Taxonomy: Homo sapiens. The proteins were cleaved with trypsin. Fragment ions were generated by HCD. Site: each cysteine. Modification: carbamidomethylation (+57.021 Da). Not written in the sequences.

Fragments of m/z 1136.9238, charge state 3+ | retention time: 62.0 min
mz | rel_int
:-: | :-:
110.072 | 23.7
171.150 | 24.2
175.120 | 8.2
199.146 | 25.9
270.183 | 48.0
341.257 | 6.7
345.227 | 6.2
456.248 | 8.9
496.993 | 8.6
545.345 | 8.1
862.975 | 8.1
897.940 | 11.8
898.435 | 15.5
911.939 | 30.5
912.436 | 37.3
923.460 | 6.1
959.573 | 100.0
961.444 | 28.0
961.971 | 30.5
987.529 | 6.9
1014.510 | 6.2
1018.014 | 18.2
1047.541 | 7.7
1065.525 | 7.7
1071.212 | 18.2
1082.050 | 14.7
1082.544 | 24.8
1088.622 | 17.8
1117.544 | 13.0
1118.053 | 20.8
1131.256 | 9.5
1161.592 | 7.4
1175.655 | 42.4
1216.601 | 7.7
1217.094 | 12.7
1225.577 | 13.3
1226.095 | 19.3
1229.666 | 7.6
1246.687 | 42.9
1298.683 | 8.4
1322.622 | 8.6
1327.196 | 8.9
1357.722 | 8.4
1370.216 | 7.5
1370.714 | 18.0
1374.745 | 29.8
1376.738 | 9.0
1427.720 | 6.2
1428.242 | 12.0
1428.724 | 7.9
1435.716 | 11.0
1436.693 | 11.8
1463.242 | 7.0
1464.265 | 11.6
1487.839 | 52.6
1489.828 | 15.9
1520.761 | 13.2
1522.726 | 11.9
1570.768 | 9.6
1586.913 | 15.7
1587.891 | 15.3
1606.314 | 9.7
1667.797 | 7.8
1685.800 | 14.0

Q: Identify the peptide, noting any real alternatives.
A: VVAVDADSGHNAWLSYHVLQASEPGLFSLGLR [near certain, 99%]

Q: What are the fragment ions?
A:
y1: 175.12
y3: 345.23
y5: 545.35
y9: 959.57
y10: 1088.62
y11: 1175.66
y12: 1246.69
y13: 1374.75
y14: 1487.84
y15: 1586.91
y18++: 987.53
y22++: 1229.67
y25++: 1370.22
y26++: 1427.72
y27++: 1463.24
y28++: 1520.76
b2: 199.15
b3: 270.18
b13: 1322.62
b14: 1435.72
b15: 1522.73
b16: 1685.80
b17++: 911.94
b19++: 1018.01
b20++: 1082.05
b21++: 1117.54
b23++: 1225.58
y13-NH3: 1357.72
b16-H2O: 1667.80
b23-H2O++: 1216.60
b23-NH3++: 1217.09
a2: 171.15
prec-NH3+++: 1131.26
Imm-H: 110.07
b17++ 13C: 912.44
b20++ 13C: 1082.54
b21++ 13C: 1118.05
y25++ 13C: 1370.71

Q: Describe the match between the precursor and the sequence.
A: Calculated m/z 1136.9160 implies an error of +6.8 ppm.

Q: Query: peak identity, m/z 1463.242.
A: The ion observed at m/z 1463.242 is y27++. It represents the last 27 residues (ADSGHNAWLSYHVLQASEPGLFSLGLR), charge 2+.

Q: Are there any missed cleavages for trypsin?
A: Zero missed sites.